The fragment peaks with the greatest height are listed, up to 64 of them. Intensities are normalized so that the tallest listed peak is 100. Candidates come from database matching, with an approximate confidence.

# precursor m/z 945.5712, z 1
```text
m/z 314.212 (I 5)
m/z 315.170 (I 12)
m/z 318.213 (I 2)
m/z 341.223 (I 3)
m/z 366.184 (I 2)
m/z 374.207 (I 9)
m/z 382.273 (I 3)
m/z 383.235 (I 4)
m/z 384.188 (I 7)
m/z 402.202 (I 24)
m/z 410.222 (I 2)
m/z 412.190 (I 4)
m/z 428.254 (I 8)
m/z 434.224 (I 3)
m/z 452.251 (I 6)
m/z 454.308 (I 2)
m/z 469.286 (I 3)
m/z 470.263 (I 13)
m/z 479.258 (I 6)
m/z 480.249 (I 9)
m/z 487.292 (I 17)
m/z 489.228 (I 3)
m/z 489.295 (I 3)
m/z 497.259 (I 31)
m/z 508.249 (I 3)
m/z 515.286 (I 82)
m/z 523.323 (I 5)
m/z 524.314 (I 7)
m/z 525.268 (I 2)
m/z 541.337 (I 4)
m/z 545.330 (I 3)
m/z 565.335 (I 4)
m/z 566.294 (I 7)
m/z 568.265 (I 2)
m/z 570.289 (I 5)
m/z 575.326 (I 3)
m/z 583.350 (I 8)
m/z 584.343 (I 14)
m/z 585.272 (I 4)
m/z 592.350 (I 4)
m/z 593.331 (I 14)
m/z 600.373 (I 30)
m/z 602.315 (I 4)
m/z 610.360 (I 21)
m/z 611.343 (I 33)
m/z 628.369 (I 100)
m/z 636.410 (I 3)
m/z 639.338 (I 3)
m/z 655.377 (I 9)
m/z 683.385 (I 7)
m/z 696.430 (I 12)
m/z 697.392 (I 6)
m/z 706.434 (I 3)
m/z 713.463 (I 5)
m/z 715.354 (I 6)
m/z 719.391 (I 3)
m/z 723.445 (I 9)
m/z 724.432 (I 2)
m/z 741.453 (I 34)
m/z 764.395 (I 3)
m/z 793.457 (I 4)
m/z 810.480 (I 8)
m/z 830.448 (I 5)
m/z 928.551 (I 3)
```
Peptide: ILSSNIISV (secure)
Modifications: none | Calculated monoisotopic mass: 944.5542 Da | Error: +10.2 ppm | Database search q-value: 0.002 | From protein: Choline transporter-like protein 4 (SLC44A4, Q53GD3) | Position in protein: 95-103 | Taxon: Homo sapiens | Precursor neutral mass: 944.564 Da
Fragment annotation: 314.212: b3, 315.170: int SNI, 341.223: int NII, 383.235: b4-18, 402.202: int LSSN, 428.254: int SNII, 487.292: a5, 515.286: b5, 545.330: y5, 600.373: a6, 610.360: b6-18, 611.343: b6-17, 628.369: b6, 713.463: a7, 719.391: y7, 723.445: b7-18, 724.432: b7-17, 741.453: b7, 810.480: b8-18, 928.551: p-17

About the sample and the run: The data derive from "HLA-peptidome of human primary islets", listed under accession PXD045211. Source species: Homo sapiens. The analysis was done without digesting the sample with a protease. Which instrument? timsTOF SCP.